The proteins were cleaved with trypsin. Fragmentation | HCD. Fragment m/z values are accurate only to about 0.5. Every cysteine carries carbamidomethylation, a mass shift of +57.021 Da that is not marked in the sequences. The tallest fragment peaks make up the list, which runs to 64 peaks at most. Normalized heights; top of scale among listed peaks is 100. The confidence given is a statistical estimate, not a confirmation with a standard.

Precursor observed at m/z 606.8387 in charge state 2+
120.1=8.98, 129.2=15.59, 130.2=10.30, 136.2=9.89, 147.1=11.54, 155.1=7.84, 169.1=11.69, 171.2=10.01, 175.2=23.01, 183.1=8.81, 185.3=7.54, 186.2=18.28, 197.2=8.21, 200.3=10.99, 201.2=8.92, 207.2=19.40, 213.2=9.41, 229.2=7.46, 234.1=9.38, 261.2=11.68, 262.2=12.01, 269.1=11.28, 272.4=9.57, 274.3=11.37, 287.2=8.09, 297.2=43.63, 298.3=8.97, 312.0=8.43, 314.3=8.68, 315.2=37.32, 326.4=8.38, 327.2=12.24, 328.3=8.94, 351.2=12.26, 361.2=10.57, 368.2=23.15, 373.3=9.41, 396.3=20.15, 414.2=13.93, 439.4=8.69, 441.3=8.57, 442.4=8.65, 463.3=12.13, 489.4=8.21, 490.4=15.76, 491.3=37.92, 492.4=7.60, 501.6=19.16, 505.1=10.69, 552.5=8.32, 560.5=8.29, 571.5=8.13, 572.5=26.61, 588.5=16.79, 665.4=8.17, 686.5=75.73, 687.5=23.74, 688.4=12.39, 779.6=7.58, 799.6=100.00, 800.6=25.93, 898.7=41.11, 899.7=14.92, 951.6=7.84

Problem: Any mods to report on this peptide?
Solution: Negative.

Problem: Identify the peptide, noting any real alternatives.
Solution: EGQVLNAQVVR - 99%

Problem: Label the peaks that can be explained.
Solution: 799.6: y7, 686.5: y6, 297.2: b3-H2O, 898.7: y8, 315.2: b3, 572.5: y5, 800.6: y7 isotope, 687.5: y6 isotope, 175.2: y1, 396.3: b4-H2O, 501.6: y4, 899.7: y8 isotope, 414.2: b4, 169.1: b2-H2O, 274.3: y2, 373.3: y3, 287.2: a3

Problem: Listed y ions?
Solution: y1, y2, y3, y4, y5, y6, y7 and y8.

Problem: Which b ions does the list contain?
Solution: b3 and b4.